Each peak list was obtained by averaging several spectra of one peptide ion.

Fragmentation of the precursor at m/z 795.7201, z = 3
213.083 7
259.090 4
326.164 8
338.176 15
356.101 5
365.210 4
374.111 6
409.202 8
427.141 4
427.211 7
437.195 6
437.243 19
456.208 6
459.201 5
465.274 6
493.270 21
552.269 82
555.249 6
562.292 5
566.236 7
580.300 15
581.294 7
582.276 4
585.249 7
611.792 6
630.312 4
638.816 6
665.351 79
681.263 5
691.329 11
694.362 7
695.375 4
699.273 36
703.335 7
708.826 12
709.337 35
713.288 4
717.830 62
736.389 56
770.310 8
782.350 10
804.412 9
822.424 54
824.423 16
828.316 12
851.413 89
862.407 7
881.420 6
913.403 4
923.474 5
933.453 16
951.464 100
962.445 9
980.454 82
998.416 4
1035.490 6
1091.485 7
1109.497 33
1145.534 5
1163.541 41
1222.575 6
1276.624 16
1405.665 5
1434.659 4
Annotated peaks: 338.176 -> y2+ +YR, 437.243 -> y3+ +V, 552.269 -> y4+ +D, 665.351 -> y5+ +I, 736.389 -> y6+ +A, 851.413 -> y7+ +D, 980.454 -> y8+ +E, 1109.497 -> y9+ +E, 555.249 -> y9++, 1222.575 -> y10+ +L, 611.792 -> y10++, 1434.659 -> y12+ +PD, 717.830 -> y12++, 782.350 -> y13++ +E, 493.270 -> b6+, 580.300 -> b7+ +S, 709.337 -> b8+ +E, 822.424 -> b9+ +I, 951.464 -> b10+ +E, 1163.541 -> b12+ +PD, 1276.624 -> b13+ +L, 1405.665 -> b14+ +E, 962.445 -> y8-H2O+, 1091.485 -> y9-H2O+, 708.826 -> y12-H2O++, 562.292 -> b7-H2O+, 691.329 -> b8-H2O+, 804.412 -> b9-H2O+, 933.453 -> b10-H2O+, 1145.534 -> b12-H2O+, 465.274 -> a6+, 923.474 -> a10+, 213.083 -> internal PD, 259.090 -> internal EE, 326.164 -> internal PDL, 356.101 -> internal EED-H2O, 365.210 -> internal PGPL, 374.111 -> internal EED, 427.211 -> internal PLSE, 459.201 -> internal SEIE, 699.273 -> internal PDLEED, 581.294 -> b7+ M+1
Assignment: AGPGPLSEIEPDLEEDAIDVYR (confident)
Elemental formula: C104H161N25O39; Share of listed intensity explained: 88%

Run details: The analysed material came from Zea mays. Precursors were fragmented using CID.